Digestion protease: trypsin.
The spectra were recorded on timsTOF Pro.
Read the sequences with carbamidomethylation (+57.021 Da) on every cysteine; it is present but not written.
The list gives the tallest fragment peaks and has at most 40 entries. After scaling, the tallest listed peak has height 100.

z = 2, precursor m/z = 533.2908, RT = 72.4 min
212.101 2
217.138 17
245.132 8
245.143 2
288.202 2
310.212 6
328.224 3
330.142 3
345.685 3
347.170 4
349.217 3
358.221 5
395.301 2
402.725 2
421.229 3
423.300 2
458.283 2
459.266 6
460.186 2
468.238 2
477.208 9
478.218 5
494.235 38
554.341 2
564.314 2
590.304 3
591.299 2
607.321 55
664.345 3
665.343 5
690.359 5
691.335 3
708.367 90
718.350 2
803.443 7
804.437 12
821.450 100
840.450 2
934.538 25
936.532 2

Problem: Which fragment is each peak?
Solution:
- y3, 347.170
- y4, 494.235
- y5, 607.321
- y6, 708.367
- y7, 821.450
- y8, 934.538
- b2, 245.132
- b3, 358.221
- b4, 459.266
- y3-17, 330.142
- y4-17, 477.208
- y5-17, 590.304
- y6-18, 690.359
- y6-17, 691.335
- y6-18(2+), 345.685
- y7-18, 803.443
- y7-17, 804.437
- b5-18, 554.341
- a2, 217.138
- LLT-18 internal, 310.212
- LLT internal, 328.224

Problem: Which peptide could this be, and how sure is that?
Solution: MLLTLFGDR
Conf.: secure, 99%
Other possibilities: n/a

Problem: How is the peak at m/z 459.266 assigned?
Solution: m/z 459.266 is due to b4, that is, the first 4 residues (MLLT), charge 1+.

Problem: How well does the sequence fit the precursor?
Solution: Theory gives m/z 533.2917; the error is then -1.7 ppm.

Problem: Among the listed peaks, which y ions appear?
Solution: y3, y4, y5, y6, y7 and y8.